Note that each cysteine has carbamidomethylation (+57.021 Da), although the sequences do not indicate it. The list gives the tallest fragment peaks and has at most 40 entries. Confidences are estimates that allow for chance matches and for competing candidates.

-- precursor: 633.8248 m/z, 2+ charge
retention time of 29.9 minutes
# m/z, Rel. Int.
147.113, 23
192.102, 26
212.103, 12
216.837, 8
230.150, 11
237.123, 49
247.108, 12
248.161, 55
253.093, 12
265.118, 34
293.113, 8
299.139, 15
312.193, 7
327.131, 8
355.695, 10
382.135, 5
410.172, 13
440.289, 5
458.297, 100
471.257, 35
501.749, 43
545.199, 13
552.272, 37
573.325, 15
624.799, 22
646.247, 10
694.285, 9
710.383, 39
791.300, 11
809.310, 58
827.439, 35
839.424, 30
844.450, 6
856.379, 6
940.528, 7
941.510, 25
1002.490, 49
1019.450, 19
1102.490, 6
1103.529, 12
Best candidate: NPDLPNAAQAQK (90%)
PTMs: none; Chemical formula: C53H87N17O19; Share of listed intensity explained: 11%; Backbone bonds with an ion: 4 of 11; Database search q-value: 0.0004; Source protein: SWI/SNF related, matrix associated, actin dependent regulator of chromatin, subfamily a, member 5 (SMARCA5, A0A3Q1M384); Protein's organism: Bos taurus; Neutral mass: 1265.635 Da
Marked peaks: y1 at 147.11, y8 at 827.44, y9 at 940.53, b2 at 212.10, b3 at 327.13, a3 at 299.14

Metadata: Sampled organism(s): Bos taurus. Sample conditions: material: testes parenchyma. Enzymatic digestion was performed using trypsin. Run on Q Exactive, fragmented with HCD.